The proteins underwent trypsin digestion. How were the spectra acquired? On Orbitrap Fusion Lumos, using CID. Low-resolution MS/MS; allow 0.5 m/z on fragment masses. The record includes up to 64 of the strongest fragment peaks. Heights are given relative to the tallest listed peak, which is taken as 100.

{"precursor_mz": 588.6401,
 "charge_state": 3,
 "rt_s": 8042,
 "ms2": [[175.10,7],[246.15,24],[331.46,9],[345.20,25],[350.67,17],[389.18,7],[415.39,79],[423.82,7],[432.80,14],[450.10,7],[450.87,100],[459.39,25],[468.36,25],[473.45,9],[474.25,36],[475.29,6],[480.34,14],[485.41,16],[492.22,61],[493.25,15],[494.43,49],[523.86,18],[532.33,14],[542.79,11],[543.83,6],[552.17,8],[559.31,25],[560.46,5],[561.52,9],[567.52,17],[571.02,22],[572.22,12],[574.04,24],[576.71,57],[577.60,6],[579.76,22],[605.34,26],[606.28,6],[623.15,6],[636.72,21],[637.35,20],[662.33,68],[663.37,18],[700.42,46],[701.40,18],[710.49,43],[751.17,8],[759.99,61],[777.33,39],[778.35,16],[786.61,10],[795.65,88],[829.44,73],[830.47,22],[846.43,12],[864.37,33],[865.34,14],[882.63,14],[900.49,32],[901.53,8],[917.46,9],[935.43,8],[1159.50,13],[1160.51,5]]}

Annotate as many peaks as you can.
175.10 [y1 +R], 246.15 [y2 +A], 492.22 [y4 +M(ox)V], 605.34 [y5 +I], 662.33 [y6 +G], 777.33 [y7 +D], 389.18 [y7(2+)], 864.37 [y8 +S], 432.80 [y8(2+)], 935.43 [y9 +A], 468.36 [y9(2+)], 474.25 [b2 +(tmt)-DE], 700.42 [b4 +IL], 350.67 [b4(2+)], 829.44 [b5 +E], 415.39 [b5(2+)], 900.49 [b6 +A], 450.87 [b6(2+)], 494.43 [b7(2+) +S], 1159.50 [b9 +DG], 759.99 [b12(2+) +IM(ox)V], 795.65 [b13(2+) +A], 846.43 [y8-H2O], 423.82 [y8-H2O(2+)], 917.46 [y9-H2O], 459.39 [y9-H2O(2+)], 523.86 [y10-H2O(2+)], 485.41 [b7-H2O(2+)], 542.79 [b8-H2O(2+)], 786.61 [b13-H2O(2+)], 559.31 [a3], 345.20 [y3 or b1], 636.72 [b10(2+) or y12-H2O(2+)], 710.49 [y13(2+) or b11(2+)], 493.25 [y4 iso1], 606.28 [y5 iso1], 663.37 [y6 iso1], 701.40 [b4 iso1], 778.35 [y7 iso1], 830.47 [b5 iso1], 865.34 [y8 iso1], 901.53 [b6 iso1]

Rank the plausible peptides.
(tmt)-DEILEASDGIM(ox)VAR
Posterior probability: 99%